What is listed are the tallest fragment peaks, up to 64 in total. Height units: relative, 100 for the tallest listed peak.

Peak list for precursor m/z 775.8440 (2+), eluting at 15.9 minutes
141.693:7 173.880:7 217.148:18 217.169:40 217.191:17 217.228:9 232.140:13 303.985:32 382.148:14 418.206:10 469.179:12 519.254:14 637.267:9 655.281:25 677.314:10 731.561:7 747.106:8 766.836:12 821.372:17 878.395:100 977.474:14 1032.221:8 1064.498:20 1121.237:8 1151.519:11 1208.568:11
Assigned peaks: 232.140 y(2), 382.148 b(7)-H2O, 418.206 y(4), 469.179 b(8)-H2O, 519.254 y(5), 655.281 b(10)-H2O, 677.314 y(7), 766.836 precursor-H2O++, 821.372 y(9), 878.395 y(10), 977.474 y(11), 1064.498 y(12), 1151.519 y(13), 1208.568 y(14)
Putative IDs:
* GGGGGGGSSVGGSSATGEGR [99%]
Mods: none; Molecular formula: C57H95N23O28; Monoisotopic mass: 1549.6717 Da; Precursor error: +1.1 ppm; Share of listed intensity explained: 62%; Bonds covered: 10 of 19; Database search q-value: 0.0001; From protein: palmitoyl-protein hydrolase (abhd17ab, E7FGL4); Observed mass: 1549.673 Da; Residues the ladder does not order: G12-S13, S14-A15, G17-E18, G19-R20

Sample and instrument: The sample derives from Danio rerio. The digest was prepared with trypsin. Acquisition details: instrument Q Exactive HF, fragmentation HCD.